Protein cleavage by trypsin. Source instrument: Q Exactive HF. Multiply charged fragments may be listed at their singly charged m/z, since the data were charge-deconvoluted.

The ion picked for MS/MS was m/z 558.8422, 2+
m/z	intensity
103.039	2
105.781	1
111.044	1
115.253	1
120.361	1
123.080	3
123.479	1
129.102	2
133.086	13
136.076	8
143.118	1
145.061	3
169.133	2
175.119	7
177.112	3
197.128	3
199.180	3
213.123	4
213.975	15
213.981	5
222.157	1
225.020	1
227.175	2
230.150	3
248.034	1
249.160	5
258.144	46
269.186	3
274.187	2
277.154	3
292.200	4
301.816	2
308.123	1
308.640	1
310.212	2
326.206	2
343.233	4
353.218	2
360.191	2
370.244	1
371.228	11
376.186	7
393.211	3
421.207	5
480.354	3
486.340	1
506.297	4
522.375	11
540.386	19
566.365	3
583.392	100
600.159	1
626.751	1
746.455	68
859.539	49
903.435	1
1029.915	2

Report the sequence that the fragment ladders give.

For the precursor at m/z 558.8422 in charge state 2+, the neutral mass is 1115.670 Da.

y ions in order from the C-terminus, measured from water plus a proton (19.018):
y1 175.119: +156.101 = R
y2 274.187: +99.068 = V
y4 486.340: +212.153 = possibly L/I + V
y5 583.392: +97.052 = P
y6 746.455: +163.063 = Y
y7 859.539: +113.084 = L/I
Beyond the last y ion, up to the whole peptide (MH+): 257.14 = possibly E + K, or R + T

b ions read from the N-terminal end; the starting point is a proton (1.007):
b2 145.061: +144.054 = possibly G + S
b3 258.144: +113.083 = L/I
b4 371.228: +113.084 = L/I

These singly charged ions give only part of the sequence: (144.054 Da)LLYP(212.153 Da)VR. L = Leu or Ile.

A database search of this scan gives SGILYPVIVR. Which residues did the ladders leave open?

144.054 = SG (calculated 144.053)
212.153 = VI (calculated 212.152)
Calculated mass 1115.670 Da; observed 1115.670 Da.

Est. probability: 0.99
Labelled peaks:
  175.119 y1
  274.187 y2
  486.340 y4
  583.392 y5
  292.200 y5^2+
  746.455 y6
  859.539 y7
  145.061 b2
  258.144 b3
  371.228 b4
  370.244 y3-NH3
  566.365 y5-NH3
  353.218 b4-H2O
  230.150 a3
  343.233 a4
  169.133 internal PV-CO
  197.128 internal PV
  199.180 internal IL-CO
  227.175 internal IL
  249.160 internal LY-CO
  277.154 internal LY
  310.212 internal PVI
  360.191 internal YPV
  136.076 immonium Y